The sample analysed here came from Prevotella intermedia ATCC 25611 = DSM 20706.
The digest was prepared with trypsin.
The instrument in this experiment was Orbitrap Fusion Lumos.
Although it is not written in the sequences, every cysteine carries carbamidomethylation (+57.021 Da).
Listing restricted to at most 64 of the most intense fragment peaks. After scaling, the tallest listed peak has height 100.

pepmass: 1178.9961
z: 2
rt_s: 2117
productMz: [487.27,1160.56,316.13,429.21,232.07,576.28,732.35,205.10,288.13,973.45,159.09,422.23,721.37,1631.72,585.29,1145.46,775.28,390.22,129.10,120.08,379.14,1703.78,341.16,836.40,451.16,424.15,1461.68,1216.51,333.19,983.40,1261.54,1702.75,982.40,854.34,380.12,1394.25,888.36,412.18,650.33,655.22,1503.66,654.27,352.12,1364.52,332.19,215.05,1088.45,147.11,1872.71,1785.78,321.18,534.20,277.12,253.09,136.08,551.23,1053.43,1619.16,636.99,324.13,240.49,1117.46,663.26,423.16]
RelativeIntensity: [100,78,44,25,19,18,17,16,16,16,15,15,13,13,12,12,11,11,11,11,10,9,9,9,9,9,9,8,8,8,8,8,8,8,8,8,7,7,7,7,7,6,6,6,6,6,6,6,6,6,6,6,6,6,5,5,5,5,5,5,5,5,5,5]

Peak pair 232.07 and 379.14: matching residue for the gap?
The residue matching the gap of 147.07 is phenylalanine (F), residue mass 147.07.

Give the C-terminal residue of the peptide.
It is lysine (K).

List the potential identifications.
ACFEM[+15.9949]AGAEICQHDAYPGWK, probability 99%

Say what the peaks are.
y1 147.11
y2 333.19
y3 390.22
y4 487.27
y5 650.33
y6 721.37
y7 836.40
y8 973.45
y10 1261.54
y12 1503.66
y14 1631.72
y15 1702.75
b2 232.07
b3 379.14
b5 655.22
b15 2+ 854.34
y1-H2O 129.10
int HDA 324.13
int PGW 341.16
int FEM[+15.9949] 424.15
immonium F 120.08
immonium Y 136.08
immonium W 159.09

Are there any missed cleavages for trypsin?
Missed sites: 0.

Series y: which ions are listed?
y1, y2, y3, y4, y5, y6, y7, y8, y10, y12, y14 and y15.

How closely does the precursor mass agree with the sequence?
The calculated m/z equals 1178.9928; accordingly, the error equals +2.8 ppm.

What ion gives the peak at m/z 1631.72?
m/z 1631.72 is due to y14, that is, the last 14 residues (GAEICQHDAYPGWK), charge 1+.